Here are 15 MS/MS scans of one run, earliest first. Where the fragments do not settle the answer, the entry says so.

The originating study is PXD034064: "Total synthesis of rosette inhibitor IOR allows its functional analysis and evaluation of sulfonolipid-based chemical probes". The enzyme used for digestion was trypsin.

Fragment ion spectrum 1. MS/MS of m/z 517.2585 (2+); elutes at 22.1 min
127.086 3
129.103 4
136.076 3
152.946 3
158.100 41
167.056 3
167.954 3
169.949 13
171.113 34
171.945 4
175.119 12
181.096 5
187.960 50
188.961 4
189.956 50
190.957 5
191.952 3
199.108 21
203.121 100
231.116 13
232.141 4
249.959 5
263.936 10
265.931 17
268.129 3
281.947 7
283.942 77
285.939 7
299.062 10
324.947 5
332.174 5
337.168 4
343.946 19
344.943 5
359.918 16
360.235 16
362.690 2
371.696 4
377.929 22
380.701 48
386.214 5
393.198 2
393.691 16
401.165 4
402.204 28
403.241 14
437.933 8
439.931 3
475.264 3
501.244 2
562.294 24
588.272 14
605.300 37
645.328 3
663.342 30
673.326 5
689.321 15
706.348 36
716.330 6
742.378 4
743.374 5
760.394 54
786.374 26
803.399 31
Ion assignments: none made
Interpretation: no peptide assigned

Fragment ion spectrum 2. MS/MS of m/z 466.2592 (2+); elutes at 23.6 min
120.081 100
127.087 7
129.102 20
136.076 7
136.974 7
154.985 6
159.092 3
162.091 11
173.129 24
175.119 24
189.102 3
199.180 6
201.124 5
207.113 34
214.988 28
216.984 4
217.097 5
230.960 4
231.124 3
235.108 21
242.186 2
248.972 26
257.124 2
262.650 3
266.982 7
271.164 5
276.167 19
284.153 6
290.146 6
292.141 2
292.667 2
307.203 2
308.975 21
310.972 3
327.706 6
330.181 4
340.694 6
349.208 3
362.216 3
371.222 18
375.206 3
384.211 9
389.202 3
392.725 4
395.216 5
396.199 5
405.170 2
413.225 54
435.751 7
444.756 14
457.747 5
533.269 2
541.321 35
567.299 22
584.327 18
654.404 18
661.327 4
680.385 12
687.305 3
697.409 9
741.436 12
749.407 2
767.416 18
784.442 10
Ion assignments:
immonium F	120.08
y(3)	413.23
a(2)	207.11
y(1)	175.12
int SI-CO	173.13
y(4)-NH3	567.30
b(2)	235.11
y(2)	276.17
y(4)	584.33
y(6)-NH3	767.42
y(5)-NH3	680.39
y(6)	784.44
y(5)	697.41
y(6)-NH3++	384.21
y(5)-NH3++	340.69
y(4)-NH3++	284.15
int SI	201.12
precursor-NH3++	457.75
y(3)-NH3	396.20
y(3)-H2O	395.22
b(2)-H2O	217.10
b(3)-H2O	330.18
y(6)++	392.73
y(5)++	349.21
y(4)++	292.67
Interpretation: FSIK[Carbamyl]HTR (prob. 0.90)
Precursor mass error: +0.3 ppm | Matched intensity: 57% | Order taken from the database: none

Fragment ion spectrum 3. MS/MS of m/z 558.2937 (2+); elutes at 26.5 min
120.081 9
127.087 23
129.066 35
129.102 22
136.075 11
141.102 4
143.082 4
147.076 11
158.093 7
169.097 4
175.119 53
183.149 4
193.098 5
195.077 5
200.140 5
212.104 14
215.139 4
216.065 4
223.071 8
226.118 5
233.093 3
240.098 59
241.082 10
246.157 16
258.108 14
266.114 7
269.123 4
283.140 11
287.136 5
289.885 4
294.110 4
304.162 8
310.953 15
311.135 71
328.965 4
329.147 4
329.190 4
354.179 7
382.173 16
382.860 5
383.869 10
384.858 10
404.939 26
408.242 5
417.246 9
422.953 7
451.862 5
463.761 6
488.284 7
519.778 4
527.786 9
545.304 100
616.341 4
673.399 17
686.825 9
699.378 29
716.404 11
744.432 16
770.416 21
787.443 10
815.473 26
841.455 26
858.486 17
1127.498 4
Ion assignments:
y(5)	545.30
b(3)-H2O	311.14
b(2)-H2O	240.10
y(1)	175.12
int GA	129.07
y(6)-NH3	699.38
y(8)-NH3	841.46
y(7)-NH3	770.42
y(8)	858.49
b(4)-H2O	382.17
b(2)	258.11
y(6)	716.40
b(2)-NH3	241.08
y(7)	787.44
y(3)	417.25
y(2)	304.16
y(1)-NH3	158.09
y(4)	488.28
y(2)-NH3	287.14
int AA	143.08
b(3)	329.15
Interpretation: EQAAK[Carbamyl]GALER (prob. 0.90)
Precursor mass error: -0.2 ppm | Matched intensity: 58% | Order taken from the database: E1-Q2

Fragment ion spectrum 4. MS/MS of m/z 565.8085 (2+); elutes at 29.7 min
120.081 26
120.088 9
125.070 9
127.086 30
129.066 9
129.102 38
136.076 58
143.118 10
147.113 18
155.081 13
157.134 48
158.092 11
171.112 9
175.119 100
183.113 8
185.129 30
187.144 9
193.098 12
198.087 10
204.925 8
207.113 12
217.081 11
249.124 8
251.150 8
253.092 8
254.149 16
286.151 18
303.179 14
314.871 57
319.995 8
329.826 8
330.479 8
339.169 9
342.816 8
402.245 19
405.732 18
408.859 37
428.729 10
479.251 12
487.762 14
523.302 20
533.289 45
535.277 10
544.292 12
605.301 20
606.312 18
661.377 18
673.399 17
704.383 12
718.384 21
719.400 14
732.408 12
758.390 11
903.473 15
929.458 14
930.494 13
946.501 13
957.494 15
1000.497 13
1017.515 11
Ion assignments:
y(1)	175.12
a(2)	157.13
y(4)	533.29
b(2)	185.13
y(3)	402.25
y(2)-NH3	286.15
y(8)-NH3	929.46
y(2)	303.18
y(9)-NH3	1000.50
y(8)	946.50
y(5)	704.38
y(1)-NH3	158.09
y(9)	1017.52
y(6)-NH3	758.39
b(4)-NH3	339.17
Interpretation: LAGNAK[Carbamyl]MVQR (prob. 0.80)

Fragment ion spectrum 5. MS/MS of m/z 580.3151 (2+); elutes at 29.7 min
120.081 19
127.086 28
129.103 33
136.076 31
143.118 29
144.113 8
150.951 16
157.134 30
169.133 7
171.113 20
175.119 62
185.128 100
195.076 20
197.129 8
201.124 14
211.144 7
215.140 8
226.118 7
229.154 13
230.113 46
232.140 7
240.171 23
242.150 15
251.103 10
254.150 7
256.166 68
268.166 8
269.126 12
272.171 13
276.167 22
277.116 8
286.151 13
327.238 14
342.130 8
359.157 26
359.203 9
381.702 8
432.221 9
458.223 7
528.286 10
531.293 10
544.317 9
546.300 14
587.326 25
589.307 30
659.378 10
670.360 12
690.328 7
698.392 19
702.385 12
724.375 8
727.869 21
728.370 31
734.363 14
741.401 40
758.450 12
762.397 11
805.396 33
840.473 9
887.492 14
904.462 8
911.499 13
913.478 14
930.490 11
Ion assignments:
b(2)	185.13
b(3)	256.17
y(1)	175.12
y(7)-CH4SO	741.40
y(7)	805.40
a(2)	157.13
y(5)	587.33
int AAV	242.15
y(6)	734.36
y(2)	272.17
y(6)-CH4SO	670.36
y(8)-CH4SO	840.47
y(3)	359.20
y(8)	904.46
Interpretation: LAAVAM[Oxidation]GK[Carbamyl]SPR (prob. 0.90)
Precursor mass error: -2.0 ppm | Matched intensity: 37% | Order taken from the database: L1-A2, G7-K8

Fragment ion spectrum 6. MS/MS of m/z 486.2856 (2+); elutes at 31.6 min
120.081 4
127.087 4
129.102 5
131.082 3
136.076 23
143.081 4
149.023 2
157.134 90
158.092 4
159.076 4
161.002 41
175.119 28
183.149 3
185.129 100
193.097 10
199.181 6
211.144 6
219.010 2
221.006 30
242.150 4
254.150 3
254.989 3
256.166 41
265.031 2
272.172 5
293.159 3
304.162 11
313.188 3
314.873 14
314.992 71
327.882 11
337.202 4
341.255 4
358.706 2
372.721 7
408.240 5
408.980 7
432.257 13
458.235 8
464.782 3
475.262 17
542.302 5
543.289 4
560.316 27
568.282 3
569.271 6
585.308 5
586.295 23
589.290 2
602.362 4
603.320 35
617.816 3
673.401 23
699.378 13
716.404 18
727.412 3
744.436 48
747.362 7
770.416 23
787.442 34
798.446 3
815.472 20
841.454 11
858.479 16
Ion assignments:
b(2)	185.13
a(2)	157.13
b(3)	256.17
y(4)	603.32
y(6)	787.44
y(1)	175.12
y(6)-NH3	770.42
y(4)-NH3	586.30
y(5)	716.40
y(3)	475.26
y(7)	858.48
y(5)-NH3	699.38
y(2)	304.16
y(7)-NH3	841.45
y(3)-NH3	458.24
y(4)-H2O	585.31
int LQ	242.15
y(1)-NH3	158.09
int AA	143.08
y(4)-H2O++	293.16
int ALQ	313.19
y(5)++	358.71
Interpretation: LAALQK[Carbamyl]ER (prob. 0.90)
Precursor mass error: +0.7 ppm | Matched intensity: 52% | Order taken from the database: none

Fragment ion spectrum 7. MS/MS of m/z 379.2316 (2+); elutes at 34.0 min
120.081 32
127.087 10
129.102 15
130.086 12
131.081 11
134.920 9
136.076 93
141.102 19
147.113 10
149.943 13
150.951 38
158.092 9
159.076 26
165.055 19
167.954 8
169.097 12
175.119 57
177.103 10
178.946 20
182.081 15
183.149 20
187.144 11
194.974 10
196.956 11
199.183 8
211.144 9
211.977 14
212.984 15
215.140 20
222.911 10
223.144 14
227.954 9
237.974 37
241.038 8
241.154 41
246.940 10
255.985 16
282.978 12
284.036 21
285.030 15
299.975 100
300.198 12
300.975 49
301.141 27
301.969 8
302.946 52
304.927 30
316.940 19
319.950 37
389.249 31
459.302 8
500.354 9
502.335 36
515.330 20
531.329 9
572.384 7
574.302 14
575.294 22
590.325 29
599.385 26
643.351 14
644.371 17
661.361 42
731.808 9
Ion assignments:
y(1)	175.12
y(4)	502.34
y(3)	389.25
y(5)	599.39
b(2)	159.08
y(5)++	300.20
a(2)	131.08
y(1)-NH3	158.09
Interpretation: GTPLLTR (prob. 0.45); else ASPLAK[Carbamyl]K (prob. 0.10)
More than one sequence is compatible with the scan.

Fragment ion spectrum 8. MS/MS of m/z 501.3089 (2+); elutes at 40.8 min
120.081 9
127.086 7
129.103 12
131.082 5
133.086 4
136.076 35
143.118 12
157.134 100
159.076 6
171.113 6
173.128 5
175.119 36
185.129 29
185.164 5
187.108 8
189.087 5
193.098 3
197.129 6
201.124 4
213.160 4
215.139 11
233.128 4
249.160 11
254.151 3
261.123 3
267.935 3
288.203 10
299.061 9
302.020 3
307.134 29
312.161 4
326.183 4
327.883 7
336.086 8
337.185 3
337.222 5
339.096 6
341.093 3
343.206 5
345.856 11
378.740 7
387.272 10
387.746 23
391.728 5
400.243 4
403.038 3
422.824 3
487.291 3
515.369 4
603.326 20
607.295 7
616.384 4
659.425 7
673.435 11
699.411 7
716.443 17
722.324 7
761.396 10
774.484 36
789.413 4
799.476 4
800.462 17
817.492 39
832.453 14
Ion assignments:
a(2)	157.13
y(7)	817.49
y(1)	175.12
b(2)	185.13
y(6)	716.44
y(7)-NH3	800.46
y(2)	288.20
y(3)	387.27
y(6)-NH3	699.41
y(5)	659.43
y(7)-H2O++	400.24
y(7)-H2O	799.48
Interpretation: AITGTK[Carbamyl]VLR (prob. 0.75)

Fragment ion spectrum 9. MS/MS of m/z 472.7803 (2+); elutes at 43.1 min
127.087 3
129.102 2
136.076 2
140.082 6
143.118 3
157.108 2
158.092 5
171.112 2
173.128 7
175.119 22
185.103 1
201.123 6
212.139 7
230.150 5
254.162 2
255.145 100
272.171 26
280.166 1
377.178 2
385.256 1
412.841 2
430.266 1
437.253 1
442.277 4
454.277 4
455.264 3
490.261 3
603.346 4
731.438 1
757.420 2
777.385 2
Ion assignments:
y(1)	175.12
y(1)-NH3	158.09
y(5)	603.35
a(2)	143.12
y(4)	490.26
y(6)-NH3	757.42
y(3)	377.18
b(2)	171.11
y(1)-H2O	157.11
Interpretation: AVK[Carbamyl]LLSDR (prob. 0.85)
Precursor mass error: +1.0 ppm | Matched intensity: 19% | Order taken from the database: A1-V2, S6-D7

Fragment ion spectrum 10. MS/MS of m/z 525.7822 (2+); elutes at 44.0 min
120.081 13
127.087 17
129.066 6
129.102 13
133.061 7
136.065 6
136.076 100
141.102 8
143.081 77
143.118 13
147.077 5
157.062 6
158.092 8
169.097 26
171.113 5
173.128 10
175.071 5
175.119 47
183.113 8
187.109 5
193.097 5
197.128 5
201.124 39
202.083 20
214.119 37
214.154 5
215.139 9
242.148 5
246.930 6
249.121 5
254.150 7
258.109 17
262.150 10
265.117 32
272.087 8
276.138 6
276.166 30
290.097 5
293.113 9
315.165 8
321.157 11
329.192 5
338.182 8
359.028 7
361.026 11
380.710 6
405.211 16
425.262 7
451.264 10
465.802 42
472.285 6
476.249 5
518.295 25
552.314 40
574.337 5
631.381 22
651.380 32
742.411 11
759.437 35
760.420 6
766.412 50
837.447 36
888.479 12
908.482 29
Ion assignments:
immonium Y	136.08
b(2)	143.08
y(6)	766.41
y(1)	175.12
y(4)	552.31
int VT	201.12
b(3)	214.12
y(7)	837.45
y(5)	651.38
y(8)	908.48
int AAN[Deamidated]	258.11
y(2)-NH3	321.16
y(3)	451.26
int VT-CO	173.13
int TL	215.14
y(1)-NH3	158.09
y(2)	338.18
int VT-H2O	183.11
int TL-H2O	197.13
Interpretation: AAAAN[Deamidated]VTLYR (prob. 0.99)
Precursor mass error: -0.7 ppm | Matched intensity: 52% | Order taken from the database: none

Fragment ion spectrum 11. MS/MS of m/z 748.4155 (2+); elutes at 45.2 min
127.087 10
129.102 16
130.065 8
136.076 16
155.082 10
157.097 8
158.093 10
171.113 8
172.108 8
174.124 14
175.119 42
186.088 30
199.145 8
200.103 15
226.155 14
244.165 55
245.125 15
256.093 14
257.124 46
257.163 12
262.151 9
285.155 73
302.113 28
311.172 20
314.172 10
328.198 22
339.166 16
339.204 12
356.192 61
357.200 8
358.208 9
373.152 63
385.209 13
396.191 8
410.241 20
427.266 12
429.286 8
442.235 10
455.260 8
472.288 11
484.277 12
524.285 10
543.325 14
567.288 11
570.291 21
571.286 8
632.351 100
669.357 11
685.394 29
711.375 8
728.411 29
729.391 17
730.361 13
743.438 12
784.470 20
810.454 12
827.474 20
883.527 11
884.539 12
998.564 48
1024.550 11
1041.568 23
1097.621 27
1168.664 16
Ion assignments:
b(3)	285.16
b(4)	356.19
y(2)	244.17
int GQA	257.12
y(7)	728.41
y(10)	1041.57
a(4)	328.20
b(6)	570.29
y(8)	827.47
a(2)	129.10
b(4)-NH3	339.17
y(5)	543.33
y(2)-H2O	226.16
int AVDV	385.21
y(8)-NH3	810.45
a(5)	427.27
a(3)	257.16
b(11)	1024.55
y(4)	472.29
b(7)	669.36
int VDV	314.17
y(7)-NH3	711.38
b(2)	157.10
b(5)	455.26
Interpretation: VGQAVDVVGQAGK[Carbamyl]PK (prob. 0.90)
Precursor mass error: +0.7 ppm | Matched intensity: 41% | Order taken from the database: V1-G2, G9-Q10, G12-K13, P14-K15

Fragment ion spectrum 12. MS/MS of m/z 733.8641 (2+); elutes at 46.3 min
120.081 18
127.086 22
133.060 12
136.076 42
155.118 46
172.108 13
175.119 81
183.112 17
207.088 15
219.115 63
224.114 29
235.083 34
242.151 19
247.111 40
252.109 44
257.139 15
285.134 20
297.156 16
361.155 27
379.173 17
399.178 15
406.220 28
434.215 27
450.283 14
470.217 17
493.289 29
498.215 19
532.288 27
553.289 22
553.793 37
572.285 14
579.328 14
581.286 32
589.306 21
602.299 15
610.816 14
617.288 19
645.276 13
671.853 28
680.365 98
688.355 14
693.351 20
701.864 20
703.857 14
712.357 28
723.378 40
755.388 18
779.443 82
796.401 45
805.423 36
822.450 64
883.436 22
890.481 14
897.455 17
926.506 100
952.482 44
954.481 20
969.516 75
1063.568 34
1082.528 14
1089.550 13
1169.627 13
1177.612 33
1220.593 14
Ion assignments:
y(1)	175.12
y(7)	969.52
y(6)	822.45
a(2)	219.12
y(7)-NH3	952.48
b(2)	247.11
y(5)	723.38
y(8)++	553.79
y(6)-NH3	805.42
b(5)-CH4SO	581.29
y(3)	493.29
b(3)	361.16
b(4)-CH4SO	434.22
precursor-CH4SO++	701.86
a(5)	617.29
b(4)	498.22
immonium F	120.08
a(4)	470.22
b(2)-CH4SO	183.11
b(3)-CH4SO	297.16
y(9)-NH3++	602.30
int NHF	399.18
y(9)++	610.82
y(8)-NH3	1089.55
b(5)	645.28
Interpretation: M[Oxidation]VNHFVTEFK[Carbamyl]R (prob. 0.70)

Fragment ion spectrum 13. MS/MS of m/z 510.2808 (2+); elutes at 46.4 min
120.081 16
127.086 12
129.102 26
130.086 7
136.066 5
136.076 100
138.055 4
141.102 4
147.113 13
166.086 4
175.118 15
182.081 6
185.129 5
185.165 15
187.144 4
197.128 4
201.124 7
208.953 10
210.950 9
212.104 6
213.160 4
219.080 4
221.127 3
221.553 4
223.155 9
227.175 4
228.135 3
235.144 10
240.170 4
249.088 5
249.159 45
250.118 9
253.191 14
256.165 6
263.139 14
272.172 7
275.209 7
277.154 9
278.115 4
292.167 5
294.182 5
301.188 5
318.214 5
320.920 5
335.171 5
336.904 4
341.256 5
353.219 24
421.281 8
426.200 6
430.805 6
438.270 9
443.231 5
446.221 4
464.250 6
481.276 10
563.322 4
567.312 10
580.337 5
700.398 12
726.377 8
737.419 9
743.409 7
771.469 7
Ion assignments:
immonium Y	136.08
a(2)	249.16
y(1)-H2O	129.10
y(1)	147.11
y(3)	481.28
b(2)	277.15
y(5)-NH3	726.38
y(1)-NH3	130.09
y(5)	743.41
int YYV	426.20
y(3)-NH3	464.25
y(2)-NH3	301.19
y(2)	318.21
y(4)-NH3	563.32
Interpretation: LYYVYK[Carbamyl]K (prob. 0.90)
Precursor mass error: -1.7 ppm | Matched intensity: 41% | Order taken from the database: L1-Y2, Y3-V4

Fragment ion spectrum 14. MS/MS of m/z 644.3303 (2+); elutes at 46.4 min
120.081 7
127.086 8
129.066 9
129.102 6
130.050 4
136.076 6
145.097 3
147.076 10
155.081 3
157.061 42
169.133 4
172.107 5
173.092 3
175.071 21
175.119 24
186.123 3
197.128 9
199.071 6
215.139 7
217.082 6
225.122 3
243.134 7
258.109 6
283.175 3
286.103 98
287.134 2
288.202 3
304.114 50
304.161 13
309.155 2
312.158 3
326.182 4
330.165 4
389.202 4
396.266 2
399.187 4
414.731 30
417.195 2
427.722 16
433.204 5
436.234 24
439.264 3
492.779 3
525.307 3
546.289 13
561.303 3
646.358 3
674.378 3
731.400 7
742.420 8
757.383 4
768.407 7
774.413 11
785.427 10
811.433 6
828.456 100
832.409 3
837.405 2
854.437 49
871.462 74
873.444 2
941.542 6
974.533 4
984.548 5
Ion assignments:
b(3)-H2O	286.10
y(7)	871.46
b(3)	304.11
y(7)-NH3	854.44
b(2)-H2O	157.06
y(1)	175.12
y(7)++	436.23
b(2)	175.07
y(7)-NH3++	427.72
y(2)	304.16
y(4)	546.29
y(6)	774.41
a(2)	147.08
int PG-CO	127.09
int EL	243.13
int EL-CO	215.14
int SE-H2O	199.07
int SE	217.08
y(3)	433.20
y(8)	984.55
y(6)-NH3	757.38
b(4)-H2O	399.19
int PGK[Carbamyl]	326.18
int SEL	330.17
a(4)	389.20
int PG	155.08
y(8)++	492.78
int SEL-H2O	312.16
int LPGK[Carbamyl]	439.26
int EL-H2O	225.12
b(4)	417.20
y(2)-NH3	287.13
Interpretation: SSELPGK[Carbamyl]LEER (prob. 0.85)
Precursor mass error: -0.5 ppm | Matched intensity: 66% | Order taken from the database: G6-K7

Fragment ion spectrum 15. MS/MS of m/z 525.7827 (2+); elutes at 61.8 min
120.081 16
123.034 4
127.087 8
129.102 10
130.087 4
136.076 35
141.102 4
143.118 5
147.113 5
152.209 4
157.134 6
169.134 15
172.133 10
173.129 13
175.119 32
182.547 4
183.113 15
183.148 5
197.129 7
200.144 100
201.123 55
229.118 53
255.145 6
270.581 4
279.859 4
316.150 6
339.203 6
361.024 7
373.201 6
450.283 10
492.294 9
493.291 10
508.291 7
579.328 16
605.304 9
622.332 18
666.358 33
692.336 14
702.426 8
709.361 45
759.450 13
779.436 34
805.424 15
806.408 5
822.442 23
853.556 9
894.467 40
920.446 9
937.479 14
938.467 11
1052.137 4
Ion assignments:
a(2)	201.12
b(2)	229.12
y(5)	709.36
y(1)	175.12
y(6)	822.44
y(4)	622.33
immonium F	120.08
y(6)-NH3	805.42
y(7)	937.48
y(5)-NH3	692.34
y(3)	493.29
y(7)-NH3	920.45
y(4)-NH3	605.30
int DLS	316.15
Interpretation: IDLSEFK[Carbamyl]R (prob. 0.90)
Precursor mass error: +0.3 ppm | Matched intensity: 39% | Order taken from the database: F6-K7